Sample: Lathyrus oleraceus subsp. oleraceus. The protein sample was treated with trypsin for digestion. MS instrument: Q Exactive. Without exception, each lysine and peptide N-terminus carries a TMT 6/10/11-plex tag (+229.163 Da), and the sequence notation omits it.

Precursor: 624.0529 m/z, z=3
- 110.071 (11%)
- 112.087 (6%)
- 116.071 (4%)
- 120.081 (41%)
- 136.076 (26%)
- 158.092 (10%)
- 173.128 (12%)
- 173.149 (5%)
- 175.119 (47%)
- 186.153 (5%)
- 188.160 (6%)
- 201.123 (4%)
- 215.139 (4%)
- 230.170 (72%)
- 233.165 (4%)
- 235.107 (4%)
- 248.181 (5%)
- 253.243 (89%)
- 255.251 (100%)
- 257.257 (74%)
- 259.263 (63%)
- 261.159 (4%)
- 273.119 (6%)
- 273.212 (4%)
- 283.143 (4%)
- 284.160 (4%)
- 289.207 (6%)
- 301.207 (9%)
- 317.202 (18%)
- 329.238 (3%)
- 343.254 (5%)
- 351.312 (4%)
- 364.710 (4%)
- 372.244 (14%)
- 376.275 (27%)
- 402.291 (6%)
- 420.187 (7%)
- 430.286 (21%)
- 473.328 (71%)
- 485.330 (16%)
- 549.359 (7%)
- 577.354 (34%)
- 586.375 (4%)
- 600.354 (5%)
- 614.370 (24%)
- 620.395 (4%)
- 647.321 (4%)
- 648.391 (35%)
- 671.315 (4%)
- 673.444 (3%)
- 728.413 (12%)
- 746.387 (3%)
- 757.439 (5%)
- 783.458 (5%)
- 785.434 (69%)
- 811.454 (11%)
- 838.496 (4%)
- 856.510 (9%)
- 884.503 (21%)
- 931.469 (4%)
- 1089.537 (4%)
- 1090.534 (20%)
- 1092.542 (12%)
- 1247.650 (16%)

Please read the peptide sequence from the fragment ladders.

Since the precursor at m/z 624.0529 has charge 3+, its neutral mass is 1869.137 Da.

The y series goes from the C-terminus, and its starting value is water plus a proton (19.018):
y1 376.275: +357.257 = K(+229.16)
y2 473.328: +97.053 = P
y4 673.444: +200.116 = a gap consistent with L/I + S, or T + V
Between the last y ion and the whole peptide (MH+): 1196.70 = unidentified residues

b ladder, starting at 1.007 for a proton, read from the N-terminus:
b1 301.207: +300.200 = A with the terminal +229.16
b2 372.244: +71.037 = A
b3 485.330: +113.086 = L/I
b4 614.370: +129.040 = E
b5 728.413: +114.043 = N
b6 785.434: +57.021 = G
b7 884.503: +99.069 = V

b 884.503 plus y 673.444 differs from the neutral mass plus two protons by 313.20 = unidentified residues

Reading, N- to C-terminus: AALENGV(313.20 Da)(200.116 Da)PK (unresolved stretches are given as masses). Leu and Ile weigh the same, so both are written L.

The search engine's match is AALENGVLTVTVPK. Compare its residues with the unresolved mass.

313.20 Da is LTV, whose residues add up to 313.200.
200.116 Da is TV, whose residues add up to 200.116.
Whole peptide: calculated 1869.134 Da, measured 1869.137.

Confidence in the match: 0.99
Matched peaks:
ion	m/z
tag ion	230.170
a1	273.212
b1	301.207
b2	372.244
y1	376.275
y2	473.328
b3	485.330
a4	586.375
b4	614.370
y4	673.444
b5	728.413
a6	757.439
b6	785.434
a7	856.510
b7	884.503